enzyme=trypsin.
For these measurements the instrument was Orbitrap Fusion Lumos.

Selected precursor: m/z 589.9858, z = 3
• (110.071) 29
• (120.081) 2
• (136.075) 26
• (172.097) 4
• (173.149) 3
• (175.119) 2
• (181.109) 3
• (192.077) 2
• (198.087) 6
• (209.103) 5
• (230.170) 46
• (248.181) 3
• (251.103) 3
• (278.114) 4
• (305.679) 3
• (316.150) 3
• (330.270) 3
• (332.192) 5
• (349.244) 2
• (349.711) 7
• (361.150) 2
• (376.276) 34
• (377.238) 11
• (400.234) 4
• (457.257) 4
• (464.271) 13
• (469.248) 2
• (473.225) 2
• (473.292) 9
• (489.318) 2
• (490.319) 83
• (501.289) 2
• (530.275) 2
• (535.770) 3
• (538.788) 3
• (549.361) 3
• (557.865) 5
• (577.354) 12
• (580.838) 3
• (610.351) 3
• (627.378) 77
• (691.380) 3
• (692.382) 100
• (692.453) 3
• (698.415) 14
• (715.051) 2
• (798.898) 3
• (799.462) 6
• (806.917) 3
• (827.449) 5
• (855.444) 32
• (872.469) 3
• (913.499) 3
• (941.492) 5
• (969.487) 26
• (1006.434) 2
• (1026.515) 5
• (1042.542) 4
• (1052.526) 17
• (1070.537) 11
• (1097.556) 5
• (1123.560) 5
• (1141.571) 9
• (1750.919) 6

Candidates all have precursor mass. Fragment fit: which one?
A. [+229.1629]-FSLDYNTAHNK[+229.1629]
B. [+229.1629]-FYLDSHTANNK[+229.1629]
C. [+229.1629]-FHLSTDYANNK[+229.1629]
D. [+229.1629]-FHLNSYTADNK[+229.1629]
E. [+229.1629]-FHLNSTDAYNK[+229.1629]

[+229.1629]-FSLDYNTAHNK[+229.1629], candidate A. Count the b and y ions that match: 18 for A, 6 for B, 5 for C, 5 for D and 5 for E.

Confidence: high, 99%
Peak labels: imm(H) = 110.071 | imm(F) = 120.081 | imm(Y) = 136.075 | internal AH-CO = 181.109 | internal AH = 209.103 | whole tag = 230.170 | internal YN = 278.114 | y3-NH3^2 = 305.679 | internal SLD = 316.150 | a1 = 349.244 | y4^2 = 349.711 | y1 = 376.276 | b1 = 377.238 | y5^2 = 400.234 | y6^2 = 457.257 | b2 = 464.271 | y2-NH3 = 473.292 | y2 = 490.319 | y7-NH3^2 = 530.275 | y7^2 = 538.788 | a3 = 549.361 | b3 = 577.354 | y3-NH3 = 610.351 | y3 = 627.378 | b4 = 692.382 | y4 = 698.415 | y5 = 799.462 | a5 = 827.449 | b5 = 855.444 | y6 = 913.499 | a6 = 941.492 | b6 = 969.487 | a7 = 1042.542 | b7-H2O = 1052.526 | b7 = 1070.537 | b8-H2O = 1123.560 | b8 = 1141.571